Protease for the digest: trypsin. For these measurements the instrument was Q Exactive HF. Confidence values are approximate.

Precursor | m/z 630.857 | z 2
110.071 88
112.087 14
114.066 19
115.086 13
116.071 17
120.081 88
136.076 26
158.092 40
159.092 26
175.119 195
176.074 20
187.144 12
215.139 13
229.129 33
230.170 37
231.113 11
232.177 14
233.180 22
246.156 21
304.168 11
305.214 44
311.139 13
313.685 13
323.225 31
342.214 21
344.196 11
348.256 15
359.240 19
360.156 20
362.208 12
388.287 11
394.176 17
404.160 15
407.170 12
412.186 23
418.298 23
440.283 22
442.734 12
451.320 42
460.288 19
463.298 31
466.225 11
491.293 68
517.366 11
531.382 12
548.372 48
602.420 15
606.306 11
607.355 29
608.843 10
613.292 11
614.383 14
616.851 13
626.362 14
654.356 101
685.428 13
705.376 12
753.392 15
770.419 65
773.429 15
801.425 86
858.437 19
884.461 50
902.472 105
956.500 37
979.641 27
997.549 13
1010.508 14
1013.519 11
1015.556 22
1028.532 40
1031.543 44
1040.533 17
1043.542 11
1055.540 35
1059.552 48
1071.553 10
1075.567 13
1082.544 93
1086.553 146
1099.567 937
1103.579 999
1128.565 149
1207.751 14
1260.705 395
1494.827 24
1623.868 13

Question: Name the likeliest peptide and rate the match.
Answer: (+304.21)-WYFTLAR
Estimated confidence: 0.99

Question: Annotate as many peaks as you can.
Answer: 1260.705 precursor, 175.119 y1, 902.472 b4, 654.356 b2, 120.081 Imm-F, 801.425 b3, 491.293 b1, 770.419 y6, 884.461 b4-H2O, 305.214 intact tag, 158.092 y1-NH3, 229.129 y2-NH3, 463.298 a1, 607.355 y5, 136.076 Imm-Y, 159.092 Imm-W, 412.186 internal-YFT, 1015.556 b5, 246.156 y2, 342.214 y3-NH3, 460.288 y4, 359.240 y3, 394.176 internal-YFT-H2O, 773.429 a3, 753.392 y6-NH3, 112.087 Imm-R-NH3, 626.362 a2, 997.549 b5-H2O, 362.208 internal-FTL, 344.196 internal-FTL-H2O

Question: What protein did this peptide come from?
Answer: Methylsterol monooxygenase 1 (Msmo1, O35532), residues 135 to 141.